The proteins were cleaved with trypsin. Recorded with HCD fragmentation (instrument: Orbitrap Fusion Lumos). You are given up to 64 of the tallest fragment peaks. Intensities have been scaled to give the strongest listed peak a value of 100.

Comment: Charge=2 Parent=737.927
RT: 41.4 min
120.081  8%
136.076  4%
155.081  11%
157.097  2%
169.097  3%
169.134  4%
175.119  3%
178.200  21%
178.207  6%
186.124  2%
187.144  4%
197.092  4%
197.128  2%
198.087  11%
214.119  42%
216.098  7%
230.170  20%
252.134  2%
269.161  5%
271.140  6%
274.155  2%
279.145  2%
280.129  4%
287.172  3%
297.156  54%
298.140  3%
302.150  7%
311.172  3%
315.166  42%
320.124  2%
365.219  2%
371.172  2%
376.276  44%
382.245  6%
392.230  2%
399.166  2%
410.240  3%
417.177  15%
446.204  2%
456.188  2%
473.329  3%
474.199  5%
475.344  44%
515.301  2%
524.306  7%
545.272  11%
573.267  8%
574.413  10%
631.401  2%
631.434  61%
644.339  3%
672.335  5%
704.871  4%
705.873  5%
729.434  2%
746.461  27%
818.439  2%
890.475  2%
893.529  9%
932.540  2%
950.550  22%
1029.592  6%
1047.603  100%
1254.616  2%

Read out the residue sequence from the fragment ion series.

The neutral mass calculated from the precursor m/z 737.927 and charge 2+ is 1473.839 Da.

y series, C-terminal end first, starting from the mass of water plus a proton (19.018):
y1 376.276: +357.258 = K(+229.16)
y2 475.344: +99.068 = V
y3 574.413: +99.069 = V
y4 631.434: +57.021 = G
y5 746.461: +115.027 = D
y6 893.529: +147.068 = F
y7 950.550: +57.021 = G
y8 1047.603: +97.053 = P
What is left from the last y ion to MH+: 427.24 = a gap, not read here

b series read N-terminus first; origin at a proton (1.007):
b2 214.119: +213.112 = a gap that could be G + R, or N + V
b3 315.166: +101.047 = T

The complement of y 1047.603 lies 113.09 from b 315.166: L/I

So far the sequence reads (213.112 Da)TLPGFDGVVK[+229.1629], with masses in place of the unread parts. I and L are not distinguished.

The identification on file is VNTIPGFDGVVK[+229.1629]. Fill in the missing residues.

VN weighs 213.111, for the gap of 213.112.
Peptide mass: 1473.839 Da (calculated).

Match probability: 99%
Fragment annotation: 376.276 -> y(1)+; 475.344 -> y(2)+; 574.413 -> y(3)+; 631.434 -> y(4)+; 746.461 -> y(5)+; 893.529 -> y(6)+; 950.550 -> y(7)+; 1047.603 -> y(8)+; 524.306 -> y(8)++; 214.119 -> b(2)+; 315.166 -> b(3)+; 729.434 -> y(5)-NH3+; 932.540 -> y(7)-H2O+; 1029.592 -> y(8)-H2O+; 515.301 -> y(8)-H2O++; 197.092 -> b(2)-NH3+; 297.156 -> b(3)-H2O+; 298.140 -> b(3)-NH3+; 410.240 -> b(4)-H2O+; 186.124 -> a(2)+; 287.172 -> a(3)+; 155.081 -> int PG; 157.097 -> int GV; 198.087 -> int NT-H2O; 216.098 -> int NT; 302.150 -> int PGF; 320.124 -> int GFD; 417.177 -> int PGFD; 474.199 -> int PGFDG; 573.267 -> int PGFDGV; 120.081 -> F immonium; 230.170 -> whole tag